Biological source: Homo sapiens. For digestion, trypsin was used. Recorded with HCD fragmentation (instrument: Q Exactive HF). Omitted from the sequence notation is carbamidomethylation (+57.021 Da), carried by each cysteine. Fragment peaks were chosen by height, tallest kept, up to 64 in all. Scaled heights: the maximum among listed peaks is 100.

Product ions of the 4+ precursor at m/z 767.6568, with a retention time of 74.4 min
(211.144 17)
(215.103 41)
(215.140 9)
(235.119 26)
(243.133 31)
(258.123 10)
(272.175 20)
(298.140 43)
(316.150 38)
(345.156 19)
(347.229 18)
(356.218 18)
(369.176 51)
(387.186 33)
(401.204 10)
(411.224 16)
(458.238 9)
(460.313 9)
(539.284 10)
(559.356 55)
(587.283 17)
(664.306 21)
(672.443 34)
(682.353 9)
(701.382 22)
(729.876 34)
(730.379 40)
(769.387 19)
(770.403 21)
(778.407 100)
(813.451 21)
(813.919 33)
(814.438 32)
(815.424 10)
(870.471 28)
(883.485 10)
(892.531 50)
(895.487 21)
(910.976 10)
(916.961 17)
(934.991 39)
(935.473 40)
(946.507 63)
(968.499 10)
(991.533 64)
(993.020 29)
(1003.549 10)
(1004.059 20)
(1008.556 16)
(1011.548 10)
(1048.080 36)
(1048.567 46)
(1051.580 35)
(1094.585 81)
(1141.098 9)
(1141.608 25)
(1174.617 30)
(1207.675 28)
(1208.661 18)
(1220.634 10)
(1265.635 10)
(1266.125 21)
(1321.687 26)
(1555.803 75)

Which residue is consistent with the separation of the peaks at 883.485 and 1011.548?
For a gap of 128.063, the match is glutamine (Q), with residue mass 128.059.

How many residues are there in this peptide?
Length: 27 residues.

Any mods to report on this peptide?
No, nothing to report.

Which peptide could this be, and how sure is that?
DVTAIESAWLLELAPHFYQQGTHLSLK
Estimated probability: 0.99

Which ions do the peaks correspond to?
b2	215.103
IE-CO internal	215.140
PH internal	235.119
IE internal	243.133
AW internal	258.123
b3-H2O	298.140
b3	316.150
SAW internal	345.156
y3	347.229
LLE internal	356.218
b4-H2O	369.176
b4	387.186
AIES internal	401.204
ELAP internal	411.224
SAWL internal	458.238
y4	460.313
y12++	729.876
y12++ isotope	730.379
b8-H2O	769.387
y13++	778.407
y14++	813.919
y15++	870.471
y8	883.485
y16++	934.991
y17++	991.533
y9	1011.548
y18++	1048.080
y19++	1141.098
y10	1174.617
y11	1321.687
y13	1555.803

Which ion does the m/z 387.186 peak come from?
The ion b4 gives the peak at m/z 387.186; it corresponds to the first 4 residues (DVTA), charge 1+.

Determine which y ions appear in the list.
y3, y4, y8, y9, y10, y11, y12, y13, y14, y15, y16, y17, y18 and y19.